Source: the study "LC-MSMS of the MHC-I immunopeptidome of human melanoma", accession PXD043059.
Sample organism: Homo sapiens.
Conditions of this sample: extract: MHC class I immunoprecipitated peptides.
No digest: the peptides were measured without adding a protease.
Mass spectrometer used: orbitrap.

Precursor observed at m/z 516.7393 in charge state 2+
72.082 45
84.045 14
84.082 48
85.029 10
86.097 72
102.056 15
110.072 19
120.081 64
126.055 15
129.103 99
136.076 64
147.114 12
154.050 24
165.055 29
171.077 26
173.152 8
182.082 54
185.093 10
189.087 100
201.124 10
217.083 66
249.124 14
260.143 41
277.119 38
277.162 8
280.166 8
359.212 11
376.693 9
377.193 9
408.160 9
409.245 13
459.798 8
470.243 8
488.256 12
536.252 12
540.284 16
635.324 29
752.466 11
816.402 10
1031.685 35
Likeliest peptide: SEFEMKVY - 0.99
Modifications: none | Mass error: +0.6 ppm | Bonds covered: 4 of 7 | Protein's organism: Homo sapiens | Residues whose order the peaks leave open: S1-E2, F3-E4, K6-V7
Ions assigned:
72.082 45 imm V
84.045 14 imm E-H2O
84.082 48 imm K-NH3
85.029 10 ?
86.097 72 ?
102.056 15 imm E
110.072 19 ?
120.081 64 imm F
126.055 15 ?
129.103 99 ?
136.076 64 imm Y
147.114 12 ?
154.050 24 ?
165.055 29 ?
171.077 26 ?
173.152 8 ?
182.082 54 y1
185.093 10 ?
189.087 100 a2
201.124 10 ?
217.083 66 b2
249.124 14 ?
260.143 41 ?
277.119 38 ?
277.162 8 ?
280.166 8 ?
359.212 11 int(MKV)
376.693 9 ?
377.193 9 ?
408.160 9 int(FEM)
409.245 13 y3
459.798 8 ?
470.243 8 ?
488.256 12 int(EMKV)
536.252 12 int(FEMK)
540.284 16 y4
635.324 29 ?
752.466 11 ?
816.402 10 y6
1031.685 35 ?